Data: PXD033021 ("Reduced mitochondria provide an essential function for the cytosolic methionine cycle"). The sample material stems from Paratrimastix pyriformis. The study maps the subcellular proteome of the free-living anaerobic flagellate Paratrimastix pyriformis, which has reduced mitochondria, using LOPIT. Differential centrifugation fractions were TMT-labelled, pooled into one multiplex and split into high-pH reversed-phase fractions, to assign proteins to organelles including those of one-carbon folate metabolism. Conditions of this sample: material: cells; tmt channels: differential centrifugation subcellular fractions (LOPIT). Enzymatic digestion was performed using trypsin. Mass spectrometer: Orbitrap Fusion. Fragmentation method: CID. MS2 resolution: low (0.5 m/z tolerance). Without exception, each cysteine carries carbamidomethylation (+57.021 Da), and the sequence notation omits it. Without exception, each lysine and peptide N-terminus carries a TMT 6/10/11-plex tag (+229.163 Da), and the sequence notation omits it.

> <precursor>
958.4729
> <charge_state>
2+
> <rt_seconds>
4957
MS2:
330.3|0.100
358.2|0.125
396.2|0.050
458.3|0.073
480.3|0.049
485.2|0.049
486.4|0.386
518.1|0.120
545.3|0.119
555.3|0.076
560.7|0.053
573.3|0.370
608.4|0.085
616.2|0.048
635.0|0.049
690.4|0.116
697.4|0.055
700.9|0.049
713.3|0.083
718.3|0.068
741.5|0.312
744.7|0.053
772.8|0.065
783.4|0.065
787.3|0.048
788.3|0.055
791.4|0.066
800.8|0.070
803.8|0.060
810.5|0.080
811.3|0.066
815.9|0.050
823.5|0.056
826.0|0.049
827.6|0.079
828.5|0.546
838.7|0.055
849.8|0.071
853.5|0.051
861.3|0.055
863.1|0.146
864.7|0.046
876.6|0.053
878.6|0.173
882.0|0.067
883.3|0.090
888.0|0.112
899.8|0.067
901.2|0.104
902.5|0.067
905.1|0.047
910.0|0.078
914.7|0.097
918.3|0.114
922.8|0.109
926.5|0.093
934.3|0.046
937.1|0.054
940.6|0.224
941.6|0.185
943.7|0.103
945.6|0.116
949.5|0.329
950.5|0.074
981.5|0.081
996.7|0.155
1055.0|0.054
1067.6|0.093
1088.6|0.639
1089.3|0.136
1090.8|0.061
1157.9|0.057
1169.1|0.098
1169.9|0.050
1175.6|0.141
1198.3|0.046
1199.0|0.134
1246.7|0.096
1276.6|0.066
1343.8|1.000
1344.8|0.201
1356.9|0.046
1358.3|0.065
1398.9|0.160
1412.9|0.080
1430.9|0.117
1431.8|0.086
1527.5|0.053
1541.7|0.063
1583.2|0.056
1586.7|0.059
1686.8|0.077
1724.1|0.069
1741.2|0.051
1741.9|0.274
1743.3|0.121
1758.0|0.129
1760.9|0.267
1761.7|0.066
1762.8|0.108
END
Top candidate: GAQSPASPAAMAEEVDR
Match confidence: 99%
Next best: nothing close
Monoisotopic mass: 1914.9308 Da
Error: +0.2 ppm
Cleavages seen: 11 of 16
Source protein: Actin-binding protein F (PAPYR_115, A0ABQ8UXR4)
Position in protein: 2175-2191
Protein's organism: Paratrimastix pyriformis
Precursor neutral mass: 1914.931 Da
Order not fixed by the main ion series: G1-A2, P8-A9, A12-E13, E14-D16
Annotated peaks: 330.3 is a2 | 358.2 is b2 | 458.3 is a3 | 486.4 is b3 | 518.1 is y4 | 555.3 is b4-18 | 573.3 is b4 | 718.3 is y6 | 741.5 is b6 | 810.5 is b7-18 | 828.5 is b7 | 902.5 is y8-18 | 949.5 is prec-18^2+ | 996.7 is b9 | 1067.6 is b10 | 1088.6 is y10 | 1175.6 is y11 | 1246.7 is y12 | 1343.8 is y13 | 1344.8 is y13 isotope | 1398.9 is b13 | 1430.9 is y14 | 1431.8 is y14 isotope | 1541.7 is y15-17 | 1741.9 is b16